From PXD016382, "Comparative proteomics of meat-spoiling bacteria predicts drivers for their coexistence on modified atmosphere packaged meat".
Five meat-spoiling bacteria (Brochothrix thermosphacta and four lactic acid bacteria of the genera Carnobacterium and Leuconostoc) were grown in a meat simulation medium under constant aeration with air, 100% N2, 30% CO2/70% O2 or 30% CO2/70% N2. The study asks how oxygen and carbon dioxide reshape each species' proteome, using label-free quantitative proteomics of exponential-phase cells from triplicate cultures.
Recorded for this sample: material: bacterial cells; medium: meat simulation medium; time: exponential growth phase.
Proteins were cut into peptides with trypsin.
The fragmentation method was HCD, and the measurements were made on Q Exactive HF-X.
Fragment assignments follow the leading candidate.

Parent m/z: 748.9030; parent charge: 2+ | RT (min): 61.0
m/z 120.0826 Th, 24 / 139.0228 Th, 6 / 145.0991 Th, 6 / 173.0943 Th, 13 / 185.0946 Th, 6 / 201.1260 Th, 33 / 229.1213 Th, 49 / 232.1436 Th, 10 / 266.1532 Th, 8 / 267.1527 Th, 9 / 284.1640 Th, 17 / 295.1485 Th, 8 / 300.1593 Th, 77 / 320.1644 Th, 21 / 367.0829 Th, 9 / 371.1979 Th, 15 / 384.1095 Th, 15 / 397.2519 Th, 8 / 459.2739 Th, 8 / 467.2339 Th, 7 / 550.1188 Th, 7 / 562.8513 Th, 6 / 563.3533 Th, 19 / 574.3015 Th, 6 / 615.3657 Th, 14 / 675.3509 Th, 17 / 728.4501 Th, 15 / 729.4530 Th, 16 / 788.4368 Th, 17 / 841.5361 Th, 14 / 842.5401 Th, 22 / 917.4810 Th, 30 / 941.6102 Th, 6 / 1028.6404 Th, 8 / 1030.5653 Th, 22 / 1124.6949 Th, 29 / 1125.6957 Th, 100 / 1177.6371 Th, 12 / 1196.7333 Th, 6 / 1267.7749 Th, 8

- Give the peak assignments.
  232.1436 is y2; 459.2739 is y4; 574.3015 is y5; 675.3509 is y6; 788.4368 is y7; 917.4810 is y8; 1030.5653 is y9; 1177.6371 is y10; 173.0943 is b2; 320.1644 is b3; 467.2339 is b4; 145.0991 is a2; 120.0826 is F immonium

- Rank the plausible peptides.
  1) TAFFIELTDLNGR [almost certain]

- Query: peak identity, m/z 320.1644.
  The peak at m/z 320.1644 is the ion b3, which here means the first 3 residues (TAF), charge 1+.

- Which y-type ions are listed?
  y2, y4, y5, y6, y7, y8, y9 and y10.